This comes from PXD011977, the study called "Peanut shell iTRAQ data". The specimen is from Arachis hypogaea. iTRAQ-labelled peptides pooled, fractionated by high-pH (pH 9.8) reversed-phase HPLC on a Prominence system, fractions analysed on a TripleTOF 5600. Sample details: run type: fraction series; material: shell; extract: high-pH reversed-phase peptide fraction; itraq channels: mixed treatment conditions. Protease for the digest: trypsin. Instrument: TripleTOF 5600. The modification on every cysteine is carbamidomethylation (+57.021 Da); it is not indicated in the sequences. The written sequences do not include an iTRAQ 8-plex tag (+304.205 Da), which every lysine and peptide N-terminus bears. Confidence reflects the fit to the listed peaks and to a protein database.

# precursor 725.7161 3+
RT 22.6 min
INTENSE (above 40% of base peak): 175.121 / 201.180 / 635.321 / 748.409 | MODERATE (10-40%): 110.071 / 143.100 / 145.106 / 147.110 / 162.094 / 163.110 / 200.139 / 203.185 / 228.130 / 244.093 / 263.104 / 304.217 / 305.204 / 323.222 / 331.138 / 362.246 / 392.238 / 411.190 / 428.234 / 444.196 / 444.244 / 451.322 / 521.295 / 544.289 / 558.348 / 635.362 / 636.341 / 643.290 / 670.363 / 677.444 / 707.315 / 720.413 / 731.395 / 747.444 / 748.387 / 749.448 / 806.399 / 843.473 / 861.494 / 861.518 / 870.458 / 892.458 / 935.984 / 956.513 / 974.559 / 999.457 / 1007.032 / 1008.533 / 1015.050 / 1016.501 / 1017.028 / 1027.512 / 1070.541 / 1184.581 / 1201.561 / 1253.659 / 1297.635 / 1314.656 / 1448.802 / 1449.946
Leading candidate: SENIILNAEAEENLRR (99%)
Modifications: only the fixed ones | Matched intensity: 37%
Annotation: 175.121 (y1+); 558.348 (y4+); 444.244 (y7++); 1016.501 (y8+); 544.289 (y9++); 1314.656 (y11+); 892.458 (y15++); 392.238 (b1+); 521.295 (b2+); 635.321 (b3+); 748.409 (b4+); 861.494 (b5+); 974.559 (b6+); 670.363 (y5-NH3+); 870.458 (y7-NH3+); 1070.541 (y9-NH3+); 1184.581 (y10-NH3+); 1297.635 (y11-NH3+); 731.395 (b4-NH3+); 843.473 (b5-H2O+); 720.413 (a4+)